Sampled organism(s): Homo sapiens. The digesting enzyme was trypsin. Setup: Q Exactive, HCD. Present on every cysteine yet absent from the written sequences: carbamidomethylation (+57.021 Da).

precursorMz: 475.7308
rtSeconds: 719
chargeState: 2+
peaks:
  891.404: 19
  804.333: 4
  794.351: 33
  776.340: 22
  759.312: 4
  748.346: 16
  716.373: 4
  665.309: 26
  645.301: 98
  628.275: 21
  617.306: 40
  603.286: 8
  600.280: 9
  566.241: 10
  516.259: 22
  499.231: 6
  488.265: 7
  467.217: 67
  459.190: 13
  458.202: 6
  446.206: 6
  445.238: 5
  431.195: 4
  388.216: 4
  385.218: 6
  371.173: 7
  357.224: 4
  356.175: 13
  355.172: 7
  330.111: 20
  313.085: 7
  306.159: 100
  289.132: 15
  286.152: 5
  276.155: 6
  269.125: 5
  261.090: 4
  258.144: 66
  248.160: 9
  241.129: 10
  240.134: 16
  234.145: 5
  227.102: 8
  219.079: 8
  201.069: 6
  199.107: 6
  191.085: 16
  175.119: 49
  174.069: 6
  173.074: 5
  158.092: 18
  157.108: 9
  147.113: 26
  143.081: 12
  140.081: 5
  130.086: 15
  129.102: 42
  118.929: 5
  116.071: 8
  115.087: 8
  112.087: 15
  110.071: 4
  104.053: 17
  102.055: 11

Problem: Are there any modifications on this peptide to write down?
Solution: No reportable modification.

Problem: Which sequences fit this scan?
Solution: REVMEMR
Confidence in the match: firm, 99%

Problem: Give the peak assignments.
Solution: 175.119 is y1 +R; 306.159 is y2 +M; 566.241 is y4 +ME; 665.309 is y5 +V; 794.351 is y6 +E; 286.152 is b2 +RE; 385.218 is b3 +V; 516.259 is b4 +M; 645.301 is b5 +E; 776.340 is b6 +M; 157.108 is y1-H2O; 158.092 is y1-NH3; 289.132 is y2-NH3; 269.125 is b2-NH3; 499.231 is b4-NH3; 628.275 is b5-NH3; 759.312 is b6-NH3; 357.224 is a3; 488.265 is a4; 617.306 is a5; 748.346 is a6; 467.217 is p-NH3^2; 261.090 is int(ME); 102.055 is Imm-E; 104.053 is Imm-M; 112.087 is Imm-R-NH3

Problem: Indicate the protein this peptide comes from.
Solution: Transforming acidic coiled-coil-containing protein 2 (TACC2, O95359), residues 2777 to 2783.